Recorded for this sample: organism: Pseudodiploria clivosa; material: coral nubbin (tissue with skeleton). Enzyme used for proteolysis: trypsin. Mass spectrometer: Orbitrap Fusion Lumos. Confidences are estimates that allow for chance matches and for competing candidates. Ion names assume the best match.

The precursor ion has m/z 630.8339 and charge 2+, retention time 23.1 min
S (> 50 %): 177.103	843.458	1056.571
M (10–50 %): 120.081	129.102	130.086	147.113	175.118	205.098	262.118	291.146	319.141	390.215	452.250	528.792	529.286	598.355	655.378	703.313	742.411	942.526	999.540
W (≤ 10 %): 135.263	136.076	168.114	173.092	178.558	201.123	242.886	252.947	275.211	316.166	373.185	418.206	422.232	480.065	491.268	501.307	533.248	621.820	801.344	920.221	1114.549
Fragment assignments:
120.08 → immonium F
129.10 → y1-H2O
130.09 → y1-NH3
147.11 → y1
177.10 → a2
201.12 → internal-VT
205.10 → b2
262.12 → b3
275.21 → y2
291.15 → a4
319.14 → b4
390.22 → a5
418.21 → b5
422.23 → y8^2
452.25 → internal-PPEK
491.27 → y10-H2O^2
501.31 → y4
528.79 → y11^2
598.36 → y5
621.82 → prec-H2O^2
655.38 → y6
742.41 → y7
843.46 → y8
942.53 → y9
999.54 → y10
1056.57 → y11
1114.55 → b12
Putative peptide: GFGGVTSGPPEKK (99%)
Modified residues: none
Share of listed intensity explained: 84%
Precursor neutral mass: 1259.653 Da
Order taken from the database: G1-F2, P10-E11